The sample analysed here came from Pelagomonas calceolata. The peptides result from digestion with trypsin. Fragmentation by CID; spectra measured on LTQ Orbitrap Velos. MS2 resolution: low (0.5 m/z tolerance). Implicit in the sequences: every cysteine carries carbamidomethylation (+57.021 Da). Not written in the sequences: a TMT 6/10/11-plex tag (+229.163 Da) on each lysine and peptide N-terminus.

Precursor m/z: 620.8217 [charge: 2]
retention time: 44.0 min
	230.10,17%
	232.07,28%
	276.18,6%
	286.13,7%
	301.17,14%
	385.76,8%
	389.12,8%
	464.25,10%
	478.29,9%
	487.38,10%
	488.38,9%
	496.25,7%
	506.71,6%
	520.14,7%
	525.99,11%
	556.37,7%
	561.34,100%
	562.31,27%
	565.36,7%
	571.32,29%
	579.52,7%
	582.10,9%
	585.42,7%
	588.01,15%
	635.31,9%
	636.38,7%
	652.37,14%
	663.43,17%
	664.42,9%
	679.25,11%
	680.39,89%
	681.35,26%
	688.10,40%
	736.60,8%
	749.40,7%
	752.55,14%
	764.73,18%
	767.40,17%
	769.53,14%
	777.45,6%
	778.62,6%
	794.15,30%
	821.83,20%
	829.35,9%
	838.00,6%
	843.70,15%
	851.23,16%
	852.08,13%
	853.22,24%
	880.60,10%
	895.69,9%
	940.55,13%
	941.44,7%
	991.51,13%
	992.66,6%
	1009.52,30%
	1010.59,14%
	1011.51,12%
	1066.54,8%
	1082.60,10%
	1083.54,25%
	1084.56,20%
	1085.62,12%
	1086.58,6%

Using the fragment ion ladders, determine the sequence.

Precursor m/z = 620.8217, charge = 2+, neutral mass = 1239.629 Da.

y series, read from the C-terminus, beginning at water plus a proton (19.018):
y2 232.07: +213.05 = a gap that may be G + R, or N + V (this step gives no order)
y? 561.34: +329.27 = an unassigned stretch
y? 777.45: +216.11 = a gap that may be D + T, or E + S (this step gives no order)
y? 940.55: +163.10 = Y
From the last y ion to the whole peptide (MH+): 300.09 = A with the terminal +229.16

With a proton (1.007) as the starting point, the b ladder from the N-terminus reads:
b1 301.17: +300.16 = A with the terminal +229.16
b2 464.25: +163.08 = Y
b3 565.36: +101.11 = T
b4 680.39: +115.03 = D
b5 767.40: +87.01 = S
b6 880.60: +113.20 = L/I
b7 1009.52: +128.92 = E
b8 1066.54: +57.02 = G
What is left from the last b ion to MH+ less water: 156.09 = R

Sequence matched: AYTDSLEGR (theoretical mass 1239.630 Da). The steps do not tell L from I, so the letters chosen there are not shown by the ladders.

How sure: near certain, 99%
Fragment annotation: 232.07 y2; 301.17 b1; 464.25 b2; 561.34 y5; 562.31 y5 13C; 565.36 b3; 652.37 a4; 680.39 b4; 681.35 b4 13C; 749.40 b5-18; 767.40 b5; 777.45 y7; 880.60 b6; 940.55 y8; 941.44 y8 13C; 991.51 b7-18; 992.66 b7-18 13C; 1009.52 b7; 1010.59 b7 13C; 1066.54 b8